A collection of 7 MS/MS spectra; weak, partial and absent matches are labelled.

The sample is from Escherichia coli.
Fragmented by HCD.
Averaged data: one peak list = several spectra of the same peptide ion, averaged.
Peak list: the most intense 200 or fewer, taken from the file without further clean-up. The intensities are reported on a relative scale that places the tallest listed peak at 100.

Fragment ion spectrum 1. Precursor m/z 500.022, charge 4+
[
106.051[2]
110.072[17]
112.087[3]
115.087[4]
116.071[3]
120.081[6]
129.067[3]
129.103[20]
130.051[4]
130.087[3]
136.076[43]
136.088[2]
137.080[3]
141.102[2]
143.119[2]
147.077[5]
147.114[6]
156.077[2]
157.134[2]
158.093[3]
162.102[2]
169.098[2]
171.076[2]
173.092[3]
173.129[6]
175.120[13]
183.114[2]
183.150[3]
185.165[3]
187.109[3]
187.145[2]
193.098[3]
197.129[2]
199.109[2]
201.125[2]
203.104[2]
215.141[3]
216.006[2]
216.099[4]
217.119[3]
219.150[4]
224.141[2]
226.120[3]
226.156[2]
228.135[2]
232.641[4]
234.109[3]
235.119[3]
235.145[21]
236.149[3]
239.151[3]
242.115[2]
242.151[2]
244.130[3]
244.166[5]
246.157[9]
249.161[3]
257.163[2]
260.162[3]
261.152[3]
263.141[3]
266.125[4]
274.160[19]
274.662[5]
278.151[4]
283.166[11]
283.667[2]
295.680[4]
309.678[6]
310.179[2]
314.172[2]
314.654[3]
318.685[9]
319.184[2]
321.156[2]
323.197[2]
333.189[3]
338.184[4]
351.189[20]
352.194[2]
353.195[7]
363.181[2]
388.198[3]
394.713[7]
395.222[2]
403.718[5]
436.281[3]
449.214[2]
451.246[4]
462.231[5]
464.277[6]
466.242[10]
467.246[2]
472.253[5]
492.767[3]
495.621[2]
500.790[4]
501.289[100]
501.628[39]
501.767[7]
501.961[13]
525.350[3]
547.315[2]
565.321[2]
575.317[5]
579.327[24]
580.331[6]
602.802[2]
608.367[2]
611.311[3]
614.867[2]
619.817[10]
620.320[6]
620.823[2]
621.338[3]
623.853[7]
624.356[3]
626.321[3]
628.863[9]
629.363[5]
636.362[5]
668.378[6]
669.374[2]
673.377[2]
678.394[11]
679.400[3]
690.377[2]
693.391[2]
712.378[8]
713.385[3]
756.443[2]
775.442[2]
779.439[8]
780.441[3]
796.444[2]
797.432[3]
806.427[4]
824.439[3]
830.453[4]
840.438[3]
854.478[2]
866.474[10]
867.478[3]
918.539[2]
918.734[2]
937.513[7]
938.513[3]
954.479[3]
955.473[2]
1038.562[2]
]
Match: E(-18.01)NAAKRGHLTASTVIQYR
Conf.: 0.99
Mods: cyclisation to pyroglutamate on E1
Theoretical neutral mass: 1996.0603 Da
Marked peaks: 175.12 [y(1)], 338.18 [y(2)], 466.24 [y(3)], 579.33 [y(4)], 678.39 [y(5)], 779.44 [y(6)], 866.47 [y(7)], 937.51 [y(8)], 1038.56 [y(9)], 830.45 [b(16) 2+], 158.09 [y(1)-NH3], 321.16 [y(2)-NH3], 449.21 [y(3)-NH3], 351.19 [int. RGH], 352.19 [int. HLT], 464.28 [int. RGHL], 110.07 [immonium H], 112.09 [immonium R-NH3], 136.08 [immonium Y], 137.08 [immonium Y isotope], 467.25 [y(3) isotope], 580.33 [y(4) isotope], 679.40 [y(5) isotope], 780.44 [y(6) isotope], 867.48 [y(7) isotope], 938.51 [y(8) isotope]

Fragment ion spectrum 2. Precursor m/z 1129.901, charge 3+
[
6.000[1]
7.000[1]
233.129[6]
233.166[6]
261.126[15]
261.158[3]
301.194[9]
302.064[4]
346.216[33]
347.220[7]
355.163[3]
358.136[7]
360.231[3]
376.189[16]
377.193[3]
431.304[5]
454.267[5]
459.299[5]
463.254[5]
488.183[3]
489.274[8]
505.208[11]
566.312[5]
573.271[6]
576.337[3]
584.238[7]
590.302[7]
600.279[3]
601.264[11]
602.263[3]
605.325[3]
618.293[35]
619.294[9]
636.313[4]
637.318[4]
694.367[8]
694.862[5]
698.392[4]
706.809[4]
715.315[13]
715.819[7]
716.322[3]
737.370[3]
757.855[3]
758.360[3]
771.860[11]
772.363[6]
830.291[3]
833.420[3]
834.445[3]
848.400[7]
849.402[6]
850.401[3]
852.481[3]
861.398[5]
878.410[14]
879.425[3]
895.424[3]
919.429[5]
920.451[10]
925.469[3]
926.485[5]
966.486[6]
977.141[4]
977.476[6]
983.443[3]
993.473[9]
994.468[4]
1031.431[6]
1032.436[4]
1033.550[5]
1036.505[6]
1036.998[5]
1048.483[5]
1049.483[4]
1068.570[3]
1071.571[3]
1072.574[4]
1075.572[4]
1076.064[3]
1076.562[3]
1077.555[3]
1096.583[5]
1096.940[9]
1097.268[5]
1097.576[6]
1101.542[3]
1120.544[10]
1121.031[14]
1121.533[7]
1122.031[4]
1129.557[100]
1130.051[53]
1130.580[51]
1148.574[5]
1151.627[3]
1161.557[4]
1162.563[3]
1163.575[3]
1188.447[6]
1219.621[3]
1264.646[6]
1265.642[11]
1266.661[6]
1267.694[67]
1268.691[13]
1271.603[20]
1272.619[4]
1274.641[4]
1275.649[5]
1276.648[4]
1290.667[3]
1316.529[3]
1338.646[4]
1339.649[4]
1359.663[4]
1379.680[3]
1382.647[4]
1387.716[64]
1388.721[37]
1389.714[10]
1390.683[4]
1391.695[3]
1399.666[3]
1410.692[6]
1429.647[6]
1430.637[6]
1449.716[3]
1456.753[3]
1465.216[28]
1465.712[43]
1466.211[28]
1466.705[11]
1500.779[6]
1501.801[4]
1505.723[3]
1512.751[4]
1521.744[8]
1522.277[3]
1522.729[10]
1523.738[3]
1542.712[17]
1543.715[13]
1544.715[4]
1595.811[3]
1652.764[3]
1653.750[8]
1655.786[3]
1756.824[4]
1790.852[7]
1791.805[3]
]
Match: ELAQLRAFAKAEFGVDELQPWDIAYYSEK
Conf.: 0.60
Marked peaks: 1271.60 [y(10)], 636.31 [y(10) 2+], 1399.67 [y(11)], 1512.75 [y(12)], 1756.82 [y(14)], 1382.65 [y(11)-NH3], 1272.62 [y(10) isotope]

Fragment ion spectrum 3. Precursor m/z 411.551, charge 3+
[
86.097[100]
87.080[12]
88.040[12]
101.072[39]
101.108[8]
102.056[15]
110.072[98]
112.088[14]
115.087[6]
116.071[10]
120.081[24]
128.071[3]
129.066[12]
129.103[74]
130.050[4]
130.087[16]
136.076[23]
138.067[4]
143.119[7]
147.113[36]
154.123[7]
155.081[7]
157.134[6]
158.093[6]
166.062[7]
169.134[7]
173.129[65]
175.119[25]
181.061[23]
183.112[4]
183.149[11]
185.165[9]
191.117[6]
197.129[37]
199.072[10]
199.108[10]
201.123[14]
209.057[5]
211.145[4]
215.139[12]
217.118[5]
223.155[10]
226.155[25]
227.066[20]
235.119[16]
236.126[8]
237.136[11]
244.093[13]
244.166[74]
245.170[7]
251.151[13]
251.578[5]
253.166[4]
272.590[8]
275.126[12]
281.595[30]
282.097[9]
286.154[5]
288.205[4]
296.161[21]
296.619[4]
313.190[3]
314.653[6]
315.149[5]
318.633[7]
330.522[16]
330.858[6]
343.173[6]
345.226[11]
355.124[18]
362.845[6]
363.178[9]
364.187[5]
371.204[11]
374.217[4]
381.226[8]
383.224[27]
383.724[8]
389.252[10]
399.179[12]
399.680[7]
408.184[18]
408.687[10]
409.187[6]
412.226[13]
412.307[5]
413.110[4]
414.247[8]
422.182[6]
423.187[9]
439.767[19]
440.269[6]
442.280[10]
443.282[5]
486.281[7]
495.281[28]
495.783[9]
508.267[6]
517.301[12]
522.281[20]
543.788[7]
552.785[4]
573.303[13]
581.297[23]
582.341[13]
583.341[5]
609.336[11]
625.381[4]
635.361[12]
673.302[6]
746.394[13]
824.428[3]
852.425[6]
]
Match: E(-18.01)DQIREVHPK
Conf.: 0.99
Mods: cyclisation to pyroglutamate on E1
Theoretical neutral mass: 1231.6309 Da
Marked peaks: 147.11 [y(1)], 244.17 [y(2)], 381.23 [y(3)], 191.12 [y(3) 2+], 609.34 [y(5)], 383.22 [y(6) 2+], 439.77 [y(7) 2+], 227.07 [b(2)], 355.12 [b(3)], 852.43 [b(7)], 129.10 [y(1)-H2O], 130.09 [y(1)-NH3], 226.16 [y(2)-H2O], 296.16 [y(5)-H2O 2+], 374.22 [y(6)-H2O 2+], 495.28 [y(8)-NH3 2+], 552.79 [y(9)-NH3 2+], 209.06 [b(2)-H2O], 199.07 [a(2)], 824.43 [a(7)], 522.28 [int. REVH], 86.10 [immonium L/I], 88.04 [immonium D], 101.07 [immonium Q], 101.11 [immonium K], 102.06 [immonium E], 110.07 [immonium H], 112.09 [immonium R-NH3], 245.17 [y(2) isotope], 383.72 [y(6) 2+ isotope], 440.27 [y(7) 2+ isotope], 495.78 [y(8)-NH3 2+ isotope]

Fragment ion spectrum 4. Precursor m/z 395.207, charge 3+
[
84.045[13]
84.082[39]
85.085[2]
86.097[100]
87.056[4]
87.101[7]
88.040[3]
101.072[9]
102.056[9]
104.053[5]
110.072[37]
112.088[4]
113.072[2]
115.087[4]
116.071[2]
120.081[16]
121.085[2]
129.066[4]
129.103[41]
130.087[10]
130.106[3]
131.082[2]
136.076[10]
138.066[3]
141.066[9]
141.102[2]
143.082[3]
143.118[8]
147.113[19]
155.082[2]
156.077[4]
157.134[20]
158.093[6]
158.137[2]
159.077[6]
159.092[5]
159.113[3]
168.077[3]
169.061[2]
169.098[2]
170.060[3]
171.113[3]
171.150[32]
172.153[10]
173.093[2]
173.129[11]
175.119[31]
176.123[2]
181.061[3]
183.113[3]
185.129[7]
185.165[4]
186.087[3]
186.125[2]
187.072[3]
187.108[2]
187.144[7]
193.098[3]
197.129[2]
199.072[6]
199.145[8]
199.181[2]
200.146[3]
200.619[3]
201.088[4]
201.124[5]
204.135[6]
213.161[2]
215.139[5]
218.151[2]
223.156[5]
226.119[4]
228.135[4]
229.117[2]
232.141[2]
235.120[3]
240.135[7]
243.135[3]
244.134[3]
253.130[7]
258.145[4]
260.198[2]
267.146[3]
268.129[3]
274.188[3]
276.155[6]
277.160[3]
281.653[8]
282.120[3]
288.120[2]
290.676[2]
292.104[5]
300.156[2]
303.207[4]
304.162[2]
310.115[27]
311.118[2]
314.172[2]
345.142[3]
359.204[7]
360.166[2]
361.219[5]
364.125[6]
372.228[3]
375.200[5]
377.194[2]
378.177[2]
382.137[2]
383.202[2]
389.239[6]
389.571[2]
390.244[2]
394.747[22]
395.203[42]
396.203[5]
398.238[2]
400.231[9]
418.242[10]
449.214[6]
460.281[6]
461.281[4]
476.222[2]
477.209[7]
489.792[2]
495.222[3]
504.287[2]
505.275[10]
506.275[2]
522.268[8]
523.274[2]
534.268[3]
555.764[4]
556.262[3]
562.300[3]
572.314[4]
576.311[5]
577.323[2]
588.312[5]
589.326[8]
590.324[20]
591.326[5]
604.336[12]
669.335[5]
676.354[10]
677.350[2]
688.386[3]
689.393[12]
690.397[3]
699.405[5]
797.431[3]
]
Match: EN(+0.98)HIIASGSVR
Conf.: 0.99
Mods: deamidation on N2
Theoretical neutral mass: 1182.5993 Da
Marked peaks: 175.12 [y(1)], 274.19 [y(2)], 361.22 [y(3)], 418.24 [y(4)], 505.28 [y(5)], 576.31 [y(6)], 689.39 [y(7)], 382.14 [b(3)], 495.22 [b(4)], 158.09 [y(1)-NH3], 400.23 [y(4)-H2O], 200.62 [y(4)-H2O 2+], 244.13 [y(5)-H2O 2+], 364.13 [b(3)-H2O], 477.21 [b(4)-H2O], 102.06 [a(1)], 395.20 [p 3+], 84.05 [immonium E-H2O], 86.10 [immonium L/I], 110.07 [immonium H], 112.09 [immonium R-NH3], 87.10 [immonium L/I isotope], 176.12 [y(1) isotope], 506.28 [y(5) isotope], 577.32 [y(6) isotope], 690.40 [y(7) isotope]

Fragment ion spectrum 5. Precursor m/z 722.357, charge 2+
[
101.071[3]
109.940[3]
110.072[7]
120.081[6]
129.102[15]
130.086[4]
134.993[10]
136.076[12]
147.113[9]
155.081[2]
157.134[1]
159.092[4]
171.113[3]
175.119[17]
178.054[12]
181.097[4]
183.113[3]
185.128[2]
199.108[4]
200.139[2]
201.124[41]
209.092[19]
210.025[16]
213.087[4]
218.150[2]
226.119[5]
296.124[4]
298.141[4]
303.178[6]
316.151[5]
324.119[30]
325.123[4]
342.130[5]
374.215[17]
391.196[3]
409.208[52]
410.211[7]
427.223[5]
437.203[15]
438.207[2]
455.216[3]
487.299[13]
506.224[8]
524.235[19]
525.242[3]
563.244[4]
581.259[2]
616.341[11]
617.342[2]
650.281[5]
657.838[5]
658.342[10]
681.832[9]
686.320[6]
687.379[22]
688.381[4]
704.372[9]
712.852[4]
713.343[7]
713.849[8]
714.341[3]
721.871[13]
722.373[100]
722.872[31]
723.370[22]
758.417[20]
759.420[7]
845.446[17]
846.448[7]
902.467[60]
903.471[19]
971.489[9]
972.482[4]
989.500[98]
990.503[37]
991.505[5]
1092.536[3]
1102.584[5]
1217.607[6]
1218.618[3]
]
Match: EPDISGSAAEIAQR
Conf.: 0.99
Mods: none
Theoretical neutral mass: 1442.7001 Da
Marked peaks: 175.12 [y(1)], 303.18 [y(2)], 374.22 [y(3)], 487.30 [y(4)], 616.34 [y(5)], 687.38 [y(6)], 758.42 [y(7)], 845.45 [y(8)], 902.47 [y(9)], 989.50 [y(10)], 1102.58 [y(11)], 1217.61 [y(12)], 657.84 [y(13) 2+], 342.13 [b(3)], 455.22 [b(4)], 971.49 [y(10)-H2O], 209.09 [b(2)-H2O], 324.12 [b(3)-H2O], 437.20 [b(4)-H2O], 524.24 [b(5)-H2O], 581.26 [b(6)-H2O], 199.11 [a(2)], 427.22 [a(4)], 713.85 [p-NH3 2+], 157.13 [int. IA-CO], 183.11 [int. IS-H2O], 185.13 [int. IA], 201.12 [int. IS], 213.09 [int. PD], 298.14 [int. DIS-H2O], 316.15 [int. DIS], 101.07 [immonium Q], 325.12 [b(3)-H2O isotope], 438.21 [b(4)-H2O isotope], 525.24 [b(5)-H2O isotope], 617.34 [y(5) isotope], 688.38 [y(6) isotope], 714.34 [p-NH3 2+ isotope], 759.42 [y(7) isotope], 846.45 [y(8) isotope], 903.47 [y(9) isotope], 972.48 [y(10)-H2O isotope], 990.50 [y(10) isotope], 991.51 [y(10) 2nd isotope], 1218.62 [y(12) isotope]

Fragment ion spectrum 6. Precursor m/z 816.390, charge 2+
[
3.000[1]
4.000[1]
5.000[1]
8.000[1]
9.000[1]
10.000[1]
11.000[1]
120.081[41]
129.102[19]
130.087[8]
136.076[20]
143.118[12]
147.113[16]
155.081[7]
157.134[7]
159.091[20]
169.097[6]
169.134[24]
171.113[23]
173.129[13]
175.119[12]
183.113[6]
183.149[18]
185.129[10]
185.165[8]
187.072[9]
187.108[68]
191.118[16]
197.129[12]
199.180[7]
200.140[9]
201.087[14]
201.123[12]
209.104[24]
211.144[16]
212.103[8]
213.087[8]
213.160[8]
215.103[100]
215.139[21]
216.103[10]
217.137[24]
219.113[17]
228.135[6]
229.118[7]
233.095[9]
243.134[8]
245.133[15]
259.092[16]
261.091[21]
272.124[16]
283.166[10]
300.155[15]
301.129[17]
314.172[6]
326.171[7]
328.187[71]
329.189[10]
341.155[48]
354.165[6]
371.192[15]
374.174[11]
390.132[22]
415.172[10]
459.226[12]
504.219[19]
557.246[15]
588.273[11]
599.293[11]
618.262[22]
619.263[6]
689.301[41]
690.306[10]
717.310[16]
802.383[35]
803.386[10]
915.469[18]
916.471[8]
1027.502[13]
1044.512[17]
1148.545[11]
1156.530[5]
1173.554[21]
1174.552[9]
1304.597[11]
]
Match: DVLMEEIIANYHAN
Conf.: 0.99
Mods: none
Theoretical neutral mass: 1630.7661 Da
Marked peaks: 341.16 [y(3)], 504.22 [y(4)], 618.26 [y(5)], 689.30 [y(6)], 802.38 [y(7)], 915.47 [y(8)], 1044.51 [y(9)], 1173.55 [y(10)], 1304.60 [y(11)], 215.10 [b(2)], 328.19 [b(3)], 459.23 [b(4)], 588.27 [b(5)], 717.31 [b(6)], 187.07 [y(2)-NH3], 1156.53 [y(10)-NH3], 187.11 [a(2)], 157.13 [int. IA-CO], 185.13 [int. IA], 185.17 [int. VL-CO], 209.10 [int. HA], 213.16 [int. VL], 215.14 [int. EI-CO], 217.14 [int. LM-CO], 233.10 [int. ME-CO], 243.13 [int. EI], 245.13 [int. LM], 259.09 [int. EE], 261.09 [int. ME], 301.13 [int. YH], 374.17 [int. LME], 390.13 [int. MEE], 415.17 [int. NYH], 136.08 [immonium Y], 216.10 [b(2) isotope], 329.19 [b(3) isotope], 619.26 [y(5) isotope], 690.31 [y(6) isotope], 803.39 [y(7) isotope], 916.47 [y(8) isotope], 1174.55 [y(10) isotope]

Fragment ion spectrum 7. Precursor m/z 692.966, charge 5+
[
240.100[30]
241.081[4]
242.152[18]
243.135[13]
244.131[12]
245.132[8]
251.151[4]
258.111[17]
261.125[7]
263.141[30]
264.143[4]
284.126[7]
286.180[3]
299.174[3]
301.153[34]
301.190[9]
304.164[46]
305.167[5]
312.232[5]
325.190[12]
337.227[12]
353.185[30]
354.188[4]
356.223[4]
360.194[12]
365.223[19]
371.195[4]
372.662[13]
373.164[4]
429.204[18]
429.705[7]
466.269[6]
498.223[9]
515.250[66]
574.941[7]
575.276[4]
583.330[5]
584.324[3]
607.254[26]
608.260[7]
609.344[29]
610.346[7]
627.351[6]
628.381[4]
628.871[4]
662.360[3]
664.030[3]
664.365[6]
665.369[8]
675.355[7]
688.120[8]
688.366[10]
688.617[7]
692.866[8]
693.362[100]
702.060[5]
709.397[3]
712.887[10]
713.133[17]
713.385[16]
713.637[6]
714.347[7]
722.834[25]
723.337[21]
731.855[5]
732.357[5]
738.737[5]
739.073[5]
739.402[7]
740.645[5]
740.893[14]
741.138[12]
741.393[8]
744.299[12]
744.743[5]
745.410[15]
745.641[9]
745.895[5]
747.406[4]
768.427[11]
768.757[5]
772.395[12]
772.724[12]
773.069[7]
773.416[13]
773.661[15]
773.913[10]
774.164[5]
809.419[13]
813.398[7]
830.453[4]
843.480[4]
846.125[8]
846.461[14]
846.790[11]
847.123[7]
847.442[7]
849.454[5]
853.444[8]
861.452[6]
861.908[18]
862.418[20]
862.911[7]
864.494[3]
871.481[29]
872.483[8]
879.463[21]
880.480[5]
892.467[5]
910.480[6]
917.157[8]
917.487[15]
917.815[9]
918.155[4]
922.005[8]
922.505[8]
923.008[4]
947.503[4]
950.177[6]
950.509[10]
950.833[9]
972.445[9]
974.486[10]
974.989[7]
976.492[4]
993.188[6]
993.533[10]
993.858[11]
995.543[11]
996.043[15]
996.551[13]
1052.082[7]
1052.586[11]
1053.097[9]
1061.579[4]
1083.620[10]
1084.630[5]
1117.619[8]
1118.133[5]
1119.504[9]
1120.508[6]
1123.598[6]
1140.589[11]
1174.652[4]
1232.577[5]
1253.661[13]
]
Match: EQLLEVGDFLKKLPKPYVMLFDLHGMDER
Conf.: 0.99
Mods: none
Theoretical neutral mass: 3459.7935 Da
Marked peaks: 304.16 [y(2)], 607.25 [y(5)], 372.66 [y(6) 2+], 429.20 [y(7) 2+], 972.45 [y(8)], 1119.50 [y(9)], 1232.58 [y(10)], 731.86 [y(12) 2+], 861.91 [y(14) 2+], 574.94 [y(14) 3+], 974.49 [y(16) 2+], 917.16 [y(23) 3+], 950.18 [y(24) 3+], 993.19 [y(25) 3+], 258.11 [b(2)], 371.20 [b(3)], 722.83 [y(12)-H2O 2+], 240.10 [b(2)-H2O], 241.08 [b(2)-NH3], 353.19 [b(3)-H2O], 466.27 [b(4)-H2O], 356.22 [int. LLE], 360.19 [int. PYV], 305.17 [y(2) isotope], 354.19 [b(3)-H2O isotope], 373.16 [y(6) 2+ isotope], 429.71 [y(7) 2+ isotope], 575.28 [y(14) 3+ isotope], 608.26 [y(5) isotope], 723.34 [y(12)-H2O 2+ isotope], 732.36 [y(12) 2+ isotope], 862.42 [y(14) 2+ isotope], 862.91 [y(14) 2+ 2nd isotope], 917.49 [y(23) 3+ isotope], 917.82 [y(23) 3+ 2nd isotope], 918.16 [y(23) 3+ 3rd isotope], 950.51 [y(24) 3+ isotope], 950.83 [y(24) 3+ 2nd isotope], 974.99 [y(16) 2+ isotope], 993.53 [y(25) 3+ isotope], 993.86 [y(25) 3+ 2nd isotope], 1120.51 [y(9) isotope]